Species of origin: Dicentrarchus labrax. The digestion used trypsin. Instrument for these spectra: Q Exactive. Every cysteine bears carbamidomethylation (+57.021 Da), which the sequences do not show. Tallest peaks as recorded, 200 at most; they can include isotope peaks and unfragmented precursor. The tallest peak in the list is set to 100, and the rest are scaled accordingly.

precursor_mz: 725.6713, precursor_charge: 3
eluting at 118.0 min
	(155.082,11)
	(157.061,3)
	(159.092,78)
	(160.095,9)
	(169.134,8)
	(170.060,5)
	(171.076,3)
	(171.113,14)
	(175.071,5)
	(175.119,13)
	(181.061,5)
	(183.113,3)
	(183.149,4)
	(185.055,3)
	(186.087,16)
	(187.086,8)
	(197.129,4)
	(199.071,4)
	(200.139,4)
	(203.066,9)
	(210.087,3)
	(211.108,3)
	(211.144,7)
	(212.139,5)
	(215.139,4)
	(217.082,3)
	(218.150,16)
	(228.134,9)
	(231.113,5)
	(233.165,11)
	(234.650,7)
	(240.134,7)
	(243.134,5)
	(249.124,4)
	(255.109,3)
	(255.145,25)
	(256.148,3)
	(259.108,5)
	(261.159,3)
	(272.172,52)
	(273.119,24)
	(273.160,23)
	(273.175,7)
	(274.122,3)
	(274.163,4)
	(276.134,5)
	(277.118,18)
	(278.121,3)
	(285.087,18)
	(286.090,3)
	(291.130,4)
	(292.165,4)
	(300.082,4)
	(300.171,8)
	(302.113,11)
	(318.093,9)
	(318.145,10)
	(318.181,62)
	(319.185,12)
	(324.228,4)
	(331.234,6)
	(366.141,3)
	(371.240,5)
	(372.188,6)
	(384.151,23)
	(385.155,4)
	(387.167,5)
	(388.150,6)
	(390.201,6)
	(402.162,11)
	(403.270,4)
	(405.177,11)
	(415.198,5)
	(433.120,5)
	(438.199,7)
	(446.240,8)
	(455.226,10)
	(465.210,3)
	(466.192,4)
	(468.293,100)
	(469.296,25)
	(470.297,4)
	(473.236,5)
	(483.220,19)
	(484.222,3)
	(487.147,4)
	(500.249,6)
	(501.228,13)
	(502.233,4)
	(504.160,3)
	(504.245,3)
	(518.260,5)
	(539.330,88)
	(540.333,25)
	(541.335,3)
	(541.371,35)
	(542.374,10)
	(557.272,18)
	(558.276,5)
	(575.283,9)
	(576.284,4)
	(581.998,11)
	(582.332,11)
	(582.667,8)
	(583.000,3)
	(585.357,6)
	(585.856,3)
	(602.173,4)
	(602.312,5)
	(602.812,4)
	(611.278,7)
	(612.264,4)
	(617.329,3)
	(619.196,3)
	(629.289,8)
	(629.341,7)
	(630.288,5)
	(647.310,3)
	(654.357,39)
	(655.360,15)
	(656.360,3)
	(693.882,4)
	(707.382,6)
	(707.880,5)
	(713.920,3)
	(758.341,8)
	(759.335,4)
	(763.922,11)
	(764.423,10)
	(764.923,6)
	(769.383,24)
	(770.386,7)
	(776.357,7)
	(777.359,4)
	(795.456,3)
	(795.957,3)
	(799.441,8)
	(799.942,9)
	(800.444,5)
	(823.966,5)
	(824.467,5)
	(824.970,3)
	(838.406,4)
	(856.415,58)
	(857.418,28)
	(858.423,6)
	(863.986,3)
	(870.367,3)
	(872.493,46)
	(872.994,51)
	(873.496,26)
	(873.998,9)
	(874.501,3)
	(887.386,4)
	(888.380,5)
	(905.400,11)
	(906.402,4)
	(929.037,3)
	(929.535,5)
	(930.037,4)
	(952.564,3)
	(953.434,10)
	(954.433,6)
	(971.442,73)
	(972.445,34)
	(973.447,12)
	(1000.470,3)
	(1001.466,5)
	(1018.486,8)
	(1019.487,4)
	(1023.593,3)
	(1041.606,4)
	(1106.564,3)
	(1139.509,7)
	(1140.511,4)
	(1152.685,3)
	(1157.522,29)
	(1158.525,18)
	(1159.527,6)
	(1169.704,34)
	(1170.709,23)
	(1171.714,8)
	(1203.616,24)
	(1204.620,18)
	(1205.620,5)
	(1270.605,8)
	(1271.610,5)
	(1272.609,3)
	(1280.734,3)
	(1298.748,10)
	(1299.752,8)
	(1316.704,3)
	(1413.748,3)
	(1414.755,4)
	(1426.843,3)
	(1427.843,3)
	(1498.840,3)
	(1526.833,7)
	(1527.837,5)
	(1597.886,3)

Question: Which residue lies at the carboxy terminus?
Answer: It is arginine (R).

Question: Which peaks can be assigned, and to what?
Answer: 175.119: y1 +R; 272.172: y2 +P; 371.240: y3 +V; 468.293: y4 +P; 234.650: y4^2; 539.330: y5 +A; 654.357: y6 +D; 769.383: y7 +D; 856.415: y8 +S; 971.442: y9 +D; 1157.522: y10 +W; 1270.605: y11 +L; 217.082: b2 +ES; 402.162: b4 +GQ; 501.228: b5 +V; 629.289: b6 +Q; 776.357: b7 +F; 905.400: b8 +E; 1018.486: b9 +L; 255.145: y2-NH3; 838.406: y8-H2O; 953.434: y9-H2O; 1139.509: y10-H2O; 199.071: b2-H2O; 384.151: b4-H2O; 483.220: b5-H2O; 611.278: b6-H2O; 612.264: b6-NH3; 758.341: b7-H2O; 887.386: b8-H2O; 888.380: b8-NH3; 1000.470: b9-H2O; 1001.466: b9-NH3; 473.236: a5; 169.134: int(PV-CO); 175.071: int(DS-CO); 185.055: int(DS-H2O); 186.087: int(GQ); 197.129: int(PV); 200.139: int(QV-CO); 203.066: int(DS); 215.139: int(EL-CO); 228.134: int(QV); 243.134: int(EL); 249.124: int(FE-CO); 255.109: int(SGQ-H2O); 259.108: int(FE-H2O); 273.119: int(SGQ); 276.134: int(QF); 277.118: int(FE); 300.082: int(DSD-H2O); 300.171: int(LW); 302.113: int(WD); 318.093: int(DSD); 372.188: int(SGQV); 387.167: int(QFE-H2O); 390.201: int(FEL); 405.177: int(QFE); 415.198: int(LWD); 433.120: int(DSDD); 502.233: int(LWDS); 504.245: int(VQFE); 518.260: int(QFEL); 576.284: int(FELW); 159.092: W immonium; 160.095: W immonium+i; 256.148: y2-NH3+i; 273.175: y2+i; 274.122: int(SGQ)+i; 278.121: int(FE)+i; 385.155: b4-H2O+i; 469.296: y4+i; 470.297: y4+2i; 484.222: b5-H2O+i; 540.333: y5+i; 541.335: y5+2i; 630.288: b6+i; 655.360: y6+i; 656.360: y6+2i; 770.386: y7+i; 777.359: b7+i; 857.418: y8+i; 858.423: y8+2i; 906.402: b8+i; 954.433: y9-H2O+i; 972.445: y9+i; 973.447: y9+2i; 1019.487: b9+i; 1140.511: y10-H2O+i; 1158.525: y10+i; 1159.527: y10+2i; 1271.610: y11+i; 1272.609: y11+2i

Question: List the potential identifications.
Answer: {"ESGQVQFELWDSDDAPVPR": "high"}
Likely also present: GLFLPGYKEPLFRDPLLAK, charge 3, m/z 725.42; its peaks: 171.113: b2; 218.150: y2; 318.181: b3; 331.234: y3; 541.371: y5; 1169.704: y10; 1298.748: y11; 1426.843: y12